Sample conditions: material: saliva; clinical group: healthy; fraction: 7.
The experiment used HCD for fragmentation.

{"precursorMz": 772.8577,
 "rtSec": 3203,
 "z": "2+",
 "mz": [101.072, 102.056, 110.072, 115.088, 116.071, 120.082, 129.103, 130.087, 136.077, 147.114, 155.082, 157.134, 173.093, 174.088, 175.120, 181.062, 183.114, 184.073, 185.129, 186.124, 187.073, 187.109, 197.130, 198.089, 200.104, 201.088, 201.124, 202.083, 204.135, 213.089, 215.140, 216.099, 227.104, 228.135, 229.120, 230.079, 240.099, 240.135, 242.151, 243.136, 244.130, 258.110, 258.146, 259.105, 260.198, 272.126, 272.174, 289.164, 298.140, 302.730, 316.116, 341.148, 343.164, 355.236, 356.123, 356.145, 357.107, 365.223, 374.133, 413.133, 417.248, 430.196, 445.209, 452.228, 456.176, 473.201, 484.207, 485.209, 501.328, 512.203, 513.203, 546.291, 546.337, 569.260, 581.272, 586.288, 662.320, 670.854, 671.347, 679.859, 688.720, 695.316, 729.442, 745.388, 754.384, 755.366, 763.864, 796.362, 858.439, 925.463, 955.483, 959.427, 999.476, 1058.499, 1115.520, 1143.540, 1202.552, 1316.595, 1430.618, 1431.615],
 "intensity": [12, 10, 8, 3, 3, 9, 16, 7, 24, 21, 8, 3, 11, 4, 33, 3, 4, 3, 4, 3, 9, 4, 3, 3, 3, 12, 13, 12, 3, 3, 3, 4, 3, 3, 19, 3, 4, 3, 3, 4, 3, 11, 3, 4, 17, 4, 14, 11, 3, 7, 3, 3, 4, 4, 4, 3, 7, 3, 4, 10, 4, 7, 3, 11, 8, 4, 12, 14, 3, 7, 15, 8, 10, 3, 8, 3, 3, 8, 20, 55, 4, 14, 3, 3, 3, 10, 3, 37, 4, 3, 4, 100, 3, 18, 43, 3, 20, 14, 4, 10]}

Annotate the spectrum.
959.427 is y8; 1115.520 is y10; 796.362 is y7; 175.120 is y1; 136.077 is imm. Y; 1202.552 is y11; 229.120 is b2; 1058.499 is y9; 695.316 is y6; 1316.595 is y12; 201.124 is a2; 202.083 is internal NS; 289.164 is y3; 452.228 is y4; 1431.615 is y13; 102.056 is imm. E; 581.272 is y5; 430.196 is b4; 259.105 is internal NSG; 216.099 is internal TN; 343.164 is b3; 374.133 is internal DNSG; 174.088 is internal NS-28; 244.130 is internal SGV; 230.079 is internal DN; 586.288 is b6; 569.260 is b6-17; 184.073 is internal NS-18; 198.089 is internal TN-18

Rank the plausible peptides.
#1 IDNSGVYTNEYGGR: 99%

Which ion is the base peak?
The peak at m/z 959.427 belongs to y8, i.e. the last 8 residues (YTNEYGGR), charge 1+.

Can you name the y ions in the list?
y1, y3, y4, y5, y6, y7, y8, y9, y10, y11, y12 and y13.